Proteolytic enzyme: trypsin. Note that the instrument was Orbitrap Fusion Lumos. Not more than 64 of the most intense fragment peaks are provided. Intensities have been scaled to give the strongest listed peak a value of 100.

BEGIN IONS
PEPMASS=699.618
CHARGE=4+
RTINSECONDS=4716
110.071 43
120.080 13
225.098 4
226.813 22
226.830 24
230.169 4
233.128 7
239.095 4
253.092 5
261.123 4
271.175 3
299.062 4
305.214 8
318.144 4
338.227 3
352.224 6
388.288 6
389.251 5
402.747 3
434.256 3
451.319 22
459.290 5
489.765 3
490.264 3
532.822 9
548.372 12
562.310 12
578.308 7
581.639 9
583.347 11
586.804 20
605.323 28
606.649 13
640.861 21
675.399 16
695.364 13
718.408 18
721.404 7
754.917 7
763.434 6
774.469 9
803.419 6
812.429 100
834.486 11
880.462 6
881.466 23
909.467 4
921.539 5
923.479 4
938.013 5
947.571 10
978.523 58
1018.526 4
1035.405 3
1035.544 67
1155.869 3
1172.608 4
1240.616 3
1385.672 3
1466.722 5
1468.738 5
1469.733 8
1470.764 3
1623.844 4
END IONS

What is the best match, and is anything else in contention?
{"[TMTpro]-RIETLFTN[Deamidated]DLDHGPYISETLR": "99%"}

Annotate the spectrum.
mz,ion
812.429,b11++
1035.544,y9
978.523,y8
110.071,imm(H)
605.323,y5
881.466,y7
640.861,b8++
586.804,y10++
718.408,y6
120.080,imm(F)
606.649,b13+++
695.364,prec-NH3++++
583.347,b7++
532.822,b6++
305.214,tag ion
233.128,int. PY-CO
754.917,b10++
803.419,b11-H2O++
352.224,b3++
389.251,y3
253.092,int. DH
459.290,b5++
1018.526,y9-NH3
225.098,int. DH-CO
1623.844,b11
261.123,int. PY
1172.608,y10
318.144,int. GPY
909.467,b13++
490.264,y8++ isotope
271.175,y2-NH3
489.765,y8++
402.747,b4++